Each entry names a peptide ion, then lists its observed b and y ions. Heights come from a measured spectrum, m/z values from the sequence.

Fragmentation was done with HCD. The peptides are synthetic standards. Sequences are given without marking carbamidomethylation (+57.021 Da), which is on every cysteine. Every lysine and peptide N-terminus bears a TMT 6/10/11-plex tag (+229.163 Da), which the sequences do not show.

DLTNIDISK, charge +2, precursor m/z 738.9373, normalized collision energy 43
BEGIN PEAKS
345.197/100 <b1+>
376.276/44 <y1+>
458.281/37 <b2+>
463.308/40 <y2+>
559.329/28 <b3+>
576.392/40 <y3+>
673.372/42 <b4+>
691.419/19 <y4+>
786.456/12 <b5+>
804.503/7 <y5+>
901.483/50 <b6+>
918.546/6 <y6+>
1014.567/6 <b7+>
1019.593/5 <y7+>
1101.599/3 <b8+>
1132.677/4 <y8+>
END PEAKS

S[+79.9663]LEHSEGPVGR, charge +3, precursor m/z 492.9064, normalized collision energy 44
BEGIN PEAKS
175.119/57 <y1+>
214.634/7 <y4++>
232.140/19 <y2+>
331.209/10 <y3+>
388.681/12 <b4++>
397.169/22 <b1+>
419.712/4 <y8++>
428.262/24 <y4+>
432.197/4 <b5++>
485.283/100 <y5+>
510.253/4 <b2+>
525.229/3 <b7++>
614.326/28 <y6+>
639.295/29 <b3+>
701.358/55 <y7+>
838.417/3 <y8+>
END PEAKS

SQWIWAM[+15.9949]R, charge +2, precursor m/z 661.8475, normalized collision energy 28
BEGIN PEAKS
175.119/100 <y1+>
317.202/42 <b1+>
322.154/7 <y2+>
393.191/9 <y3+>
445.261/42 <b2+>
579.271/21 <y4+>
631.340/55 <b3+>
692.355/13 <y5+>
744.424/88 <b4+>
878.434/9 <y6+>
930.503/31 <b5+>
1001.541/31 <b6+>
1006.493/7 <y7+>
1148.576/9 <b7+>
END PEAKS

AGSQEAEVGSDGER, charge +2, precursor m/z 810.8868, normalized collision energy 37
BEGIN PEAKS
175.119/31 <y1+>
301.207/18 <b1+>
358.229/8 <b2+>
361.183/100 <y3+>
445.261/10 <b3+>
476.210/2 <y4+>
563.242/2 <y5+>
573.319/12 <b4+>
620.263/8 <y6+>
702.362/22 <b5+>
719.332/16 <y7+>
773.399/16 <b6+>
848.374/4 <y8+>
902.442/37 <b7+>
919.412/14 <y9+>
1001.510/14 <b8+>
1048.454/6 <y10+>
1058.532/6 <b9+>
1145.564/2 <b10+>
1176.513/4 <y11+>
1260.591/25 <b11+>
1263.545/4 <y12+>
1320.566/14 <y13+>
1446.655/8 <b13+>
END PEAKS

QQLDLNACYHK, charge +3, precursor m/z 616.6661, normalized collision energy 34
BEGIN PEAKS
257.171/63 <y2++>
338.703/19 <y3++>
358.229/16 <b1+>
376.276/97 <y1+>
418.718/19 <y4++>
454.237/18 <y5++>
486.287/34 <b2+>
511.258/8 <y6++>
513.335/97 <y2+>
567.800/11 <y7++>
599.371/22 <b3+>
625.313/2 <y8++>
676.398/44 <y3+>
681.856/1 <y9++>
714.398/100 <b4+>
736.861/4 <b10++>
827.482/31 <b5+>
836.429/22 <y4+>
907.466/10 <y5+>
941.525/25 <b6+>
1012.562/17 <b7+>
1021.509/4 <y6+>
1172.593/8 <b8+>
1249.620/1 <y8+>
1335.656/2 <b9+>
END PEAKS

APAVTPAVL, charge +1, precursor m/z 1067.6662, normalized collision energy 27
BEGIN PEAKS
301.207/22 <b1+>
398.260/2 <b2+>
399.260/14 <y4+>
469.297/12 <b3+>
500.308/5 <y5+>
568.366/47 <b4+>
669.413/100 <b5+>
767.466/27 <y8+>
837.503/13 <b7+>
936.572/32 <b8+>
END PEAKS

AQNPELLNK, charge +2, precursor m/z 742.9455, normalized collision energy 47
BEGIN PEAKS
301.207/100 <b1+>
376.276/36 <y1+>
429.266/82 <b2+>
490.319/35 <y2+>
543.309/62 <b3+>
603.403/22 <y3+>
640.362/8 <b4+>
716.487/11 <y4+>
769.404/36 <b5+>
845.529/4 <y5+>
882.488/9 <b6+>
942.582/10 <y6+>
END PEAKS

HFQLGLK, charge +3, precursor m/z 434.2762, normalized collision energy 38
BEGIN PEAKS
184.118/7 <b1++>
245.184/1 <y2++>
257.652/7 <b2++>
321.682/41 <b3++>
367.229/100 <b1+>
376.276/63 <y1+>
378.224/2 <b4++>
406.734/2 <b5++>
489.360/18 <y2+>
514.298/39 <b2+>
546.381/57 <y3+>
642.356/15 <b3+>
659.465/14 <y4+>
812.462/2 <b5+>
END PEAKS

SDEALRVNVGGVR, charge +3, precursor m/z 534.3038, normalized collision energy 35
BEGIN PEAKS
175.119/94 <y1+>
317.202/6 <b1+>
331.209/4 <y3+>
388.230/31 <y4+>
428.759/7 <y8++>
432.229/56 <b2+>
451.251/22 <b6++>
485.301/3 <y9++>
487.299/20 <y5+>
500.785/5 <b7++>
520.820/49 <y10++>
557.806/21 <b8++>
561.272/41 <b3+>
585.341/88 <y11++>
601.342/41 <y6+>
607.341/10 <b9++>
632.309/59 <b4+>
635.851/18 <b10++>
642.855/15 <y12++>
664.362/100 <b11++>
700.410/83 <y7+>
713.896/53 <b12++>
745.393/15 <b5+>
1327.717/3 <b11+>
END PEAKS

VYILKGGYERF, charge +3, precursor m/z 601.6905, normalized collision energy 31
BEGIN PEAKS
166.086/100 <y1+>
322.187/18 <y2+>
329.239/30 <b1+>
492.302/18 <b2+>
538.368/41 <b5++>
543.301/9 <y7++>
566.878/13 <b6++>
595.389/50 <b7++>
599.843/16 <y8++>
605.386/17 <b3+>
656.385/21 <y9++>
676.921/41 <b8++>
718.470/10 <b4+>
728.336/19 <y6+>
737.916/85 <y10++>
741.442/87 <b9++>
1198.678/4 <y8+>
END PEAKS

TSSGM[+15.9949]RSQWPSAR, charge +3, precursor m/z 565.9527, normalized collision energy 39
BEGIN PEAKS
175.119/87 <y1+>
215.624/5 <y4++>
246.156/12 <y2+>
331.218/16 <b1+>
333.188/12 <y3+>
418.250/13 <b2+>
430.241/100 <y4+>
433.224/2 <b6++>
476.740/2 <b7++>
494.260/15 <y8++>
505.282/16 <b3+>
540.769/6 <b8++>
562.303/36 <b4+>
616.320/34 <y5+>
633.809/3 <b9++>
709.339/3 <b5+>
744.379/22 <y6+>
831.411/36 <y7+>
END PEAKS

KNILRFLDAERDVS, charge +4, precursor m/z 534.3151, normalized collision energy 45
BEGIN PEAKS
106.050/15 <y1+>
294.218/13 <b1++>
351.239/59 <b2++>
361.918/23 <b5+++>
407.781/82 <b3++>
410.941/3 <b6+++>
448.636/5 <b7+++>
464.323/40 <b4++>
476.246/18 <y4+>
486.978/100 <b8+++>
510.657/18 <b9+++>
542.374/4 <b5++>
553.671/27 <b10+++>
605.289/10 <y5+>
676.326/82 <y6+>
717.391/6 <y12++>
729.964/18 <b8++>
791.353/31 <y7+>
830.003/6 <b10++>
904.437/10 <y8+>
1051.505/15 <y9+>
END PEAKS

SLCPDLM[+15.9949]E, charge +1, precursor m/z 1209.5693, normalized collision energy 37
BEGIN PEAKS
295.096/3 <y2+>
317.202/50 <b1+>
408.180/1 <y3+>
430.286/48 <b2+>
590.317/67 <b3+>
620.260/3 <y5+>
687.370/2 <b4+>
802.397/100 <b5+>
915.481/16 <b6+>
END PEAKS

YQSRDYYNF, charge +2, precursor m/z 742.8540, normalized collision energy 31
BEGIN PEAKS
166.086/7 <y1+>
280.129/19 <y2+>
382.716/11 <b4++>
393.234/22 <b1+>
440.230/91 <b5++>
521.292/20 <b2+>
521.761/20 <b6++>
603.293/30 <b7++>
608.324/9 <b3+>
660.315/100 <b8++>
764.425/4 <b4+>
877.384/6 <y6+>
879.452/11 <b5+>
964.416/15 <y7+>
1042.516/7 <b6+>
1092.474/27 <y8+>
1205.579/13 <b7+>
1319.622/5 <b8+>
END PEAKS